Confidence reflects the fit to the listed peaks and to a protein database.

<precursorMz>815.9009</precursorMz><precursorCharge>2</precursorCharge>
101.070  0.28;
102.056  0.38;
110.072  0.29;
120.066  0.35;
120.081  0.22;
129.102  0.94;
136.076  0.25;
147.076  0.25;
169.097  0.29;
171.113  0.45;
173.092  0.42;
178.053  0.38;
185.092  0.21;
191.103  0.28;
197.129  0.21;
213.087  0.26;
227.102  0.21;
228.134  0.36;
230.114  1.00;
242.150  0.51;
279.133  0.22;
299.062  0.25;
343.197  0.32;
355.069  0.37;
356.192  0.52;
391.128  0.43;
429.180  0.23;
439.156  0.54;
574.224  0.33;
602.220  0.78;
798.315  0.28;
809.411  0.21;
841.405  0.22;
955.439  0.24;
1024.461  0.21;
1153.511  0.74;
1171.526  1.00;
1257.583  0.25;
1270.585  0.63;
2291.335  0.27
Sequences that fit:
#1 AGINPSDSVNSEVLGAT, 0.99
PTMs: none
Formula: C67H111N19O28
Calculated mass: 1629.7846 Da
Cleavages seen: 8 of 16
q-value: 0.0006
From protein: Mitotic interactor and substrate of PLK1 (Misp, Q9D279)
Protein's organism: Mus musculus
What each peak is: y1 at 120.066 | y2 at 191.103 | b3 at 242.150 | b4 at 356.192 | b9 at 841.405 | b10 at 955.439 | b12 at 1171.526 | b13 at 1270.585 | y1-H2O at 102.056 | y2-H2O at 173.092 | y3-H2O at 230.114 | y4-H2O at 343.197 | y13-H2O at 1257.583 | b11-H2O at 1024.461 | b12-H2O at 1153.511 | a2 at 101.070 | int GI at 171.113 | int PS at 185.092 | int IN at 228.134

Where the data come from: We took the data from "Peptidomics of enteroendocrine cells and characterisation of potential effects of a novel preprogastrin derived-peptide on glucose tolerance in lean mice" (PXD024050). Taxon: Mus musculus. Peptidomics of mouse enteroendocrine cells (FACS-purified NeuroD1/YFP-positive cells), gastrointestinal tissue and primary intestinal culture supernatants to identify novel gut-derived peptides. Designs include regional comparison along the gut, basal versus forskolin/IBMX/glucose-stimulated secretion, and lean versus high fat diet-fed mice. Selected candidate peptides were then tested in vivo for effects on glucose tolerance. Which protease was used? None; the peptides were measured undigested. These spectra were measured on Q Exactive.